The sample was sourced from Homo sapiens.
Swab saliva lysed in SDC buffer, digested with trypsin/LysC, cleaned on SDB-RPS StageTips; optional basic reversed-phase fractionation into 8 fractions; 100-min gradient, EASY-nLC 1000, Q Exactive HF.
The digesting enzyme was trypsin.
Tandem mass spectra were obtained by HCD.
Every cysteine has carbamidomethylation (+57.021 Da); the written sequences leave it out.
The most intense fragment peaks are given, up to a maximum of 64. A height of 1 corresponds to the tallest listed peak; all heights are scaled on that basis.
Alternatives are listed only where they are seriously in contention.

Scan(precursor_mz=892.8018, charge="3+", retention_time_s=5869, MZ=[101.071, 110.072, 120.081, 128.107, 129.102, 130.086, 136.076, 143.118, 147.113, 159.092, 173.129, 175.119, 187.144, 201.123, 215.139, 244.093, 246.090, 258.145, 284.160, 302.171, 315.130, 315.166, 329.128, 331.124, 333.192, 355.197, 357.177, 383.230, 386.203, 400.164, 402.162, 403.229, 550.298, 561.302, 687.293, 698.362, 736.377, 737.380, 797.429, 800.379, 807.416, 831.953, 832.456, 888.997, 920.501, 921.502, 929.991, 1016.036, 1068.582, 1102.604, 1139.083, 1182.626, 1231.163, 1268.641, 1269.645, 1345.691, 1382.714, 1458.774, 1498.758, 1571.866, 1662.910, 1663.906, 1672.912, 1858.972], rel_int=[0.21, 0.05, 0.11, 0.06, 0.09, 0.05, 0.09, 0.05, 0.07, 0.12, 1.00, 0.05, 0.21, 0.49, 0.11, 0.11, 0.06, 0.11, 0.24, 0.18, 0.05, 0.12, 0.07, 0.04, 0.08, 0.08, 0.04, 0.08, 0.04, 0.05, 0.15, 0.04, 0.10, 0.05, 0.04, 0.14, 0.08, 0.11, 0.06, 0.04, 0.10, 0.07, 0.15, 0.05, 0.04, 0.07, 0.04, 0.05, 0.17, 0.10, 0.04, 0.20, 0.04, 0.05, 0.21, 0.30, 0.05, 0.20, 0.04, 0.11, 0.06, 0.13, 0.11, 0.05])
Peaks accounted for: y1 147.113, y2 333.192, y4 561.302, y5 698.362, y6 797.429, y9 1068.582, y10 1182.626, y11 1345.691, y12 1458.774, y13 1571.866, y14 1672.912, y15 1858.972, y15^2+ 929.991, y17^2+ 1016.036, b2 201.123, b3 302.171, y1-18 129.102, y1-17 130.086, b3-18 284.160, b4-18 383.230, a2 173.129, internal TI-28 187.144, internal TI 215.139, internal NM 246.090, internal TVN 315.166, internal NGTL 386.203, immonium H 110.072, immonium Y 136.076, immonium W 159.092
Plausible peptides:
* TVTVNMTAWTIIYNGTLVHEVWK 99%
Modifications: none
Bonds covered: 15 of 22
Protein: Protein-glutamine gamma-glutamyltransferase E (TGM3, Q08188)
Residues: 514-536
Precursor neutral mass: 2675.384 Da
Stretches of unproven order: T1-V2, V4-M6, T7-A8, G15-L17, E20-V21